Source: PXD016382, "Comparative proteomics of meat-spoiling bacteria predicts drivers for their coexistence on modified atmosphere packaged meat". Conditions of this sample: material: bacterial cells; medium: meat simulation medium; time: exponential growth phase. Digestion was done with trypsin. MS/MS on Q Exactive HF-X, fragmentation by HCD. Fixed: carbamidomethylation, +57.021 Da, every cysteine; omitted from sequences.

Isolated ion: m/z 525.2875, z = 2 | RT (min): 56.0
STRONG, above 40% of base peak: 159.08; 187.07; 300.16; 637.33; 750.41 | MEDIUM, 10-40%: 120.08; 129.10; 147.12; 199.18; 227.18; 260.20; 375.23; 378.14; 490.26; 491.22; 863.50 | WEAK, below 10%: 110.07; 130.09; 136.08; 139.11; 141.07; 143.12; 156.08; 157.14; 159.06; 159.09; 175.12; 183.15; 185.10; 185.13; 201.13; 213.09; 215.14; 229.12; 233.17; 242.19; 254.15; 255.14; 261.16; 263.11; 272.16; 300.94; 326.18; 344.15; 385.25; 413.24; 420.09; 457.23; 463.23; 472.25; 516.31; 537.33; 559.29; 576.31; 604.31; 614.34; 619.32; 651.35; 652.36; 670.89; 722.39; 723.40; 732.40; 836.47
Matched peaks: {"637.33": "y5", "187.07": "b2", "750.41": "y6", "300.16": "b3", "159.08": "a2", "260.20": "y2", "378.14": "int(FDD)", "199.18": "int(LI-CO)", "863.50": "y7", "147.12": "y1", "491.22": "int(IFDD)", "375.23": "y3", "490.26": "y4", "120.08": "imm(F)", "129.10": "y1-H2O", "227.18": "int(LI)", "272.16": "a3", "130.09": "y1-NH3", "157.14": "int(AL-CO)", "261.16": "int(IF)", "233.17": "int(IF-CO)", "344.15": "int(DDL)", "185.13": "int(AL)", "201.13": "int(DL-CO)", "242.19": "y2-H2O", "263.11": "int(FD)", "413.24": "b4", "619.32": "y5-H2O", "472.25": "y4-H2O", "229.12": "int(DL)", "732.40": "y6-H2O", "385.25": "a4"}
Candidates, best first: {"DALIFDDLK": "near certain"}
PTMs: none; Formula: C48H76N10O16; Theoretical neutral mass: 1048.5441 Da; Matched intensity: 84%; Backbone bonds with an ion: 7 of 8; Observed mass: 1048.560 Da; Order taken from the database: D1-A2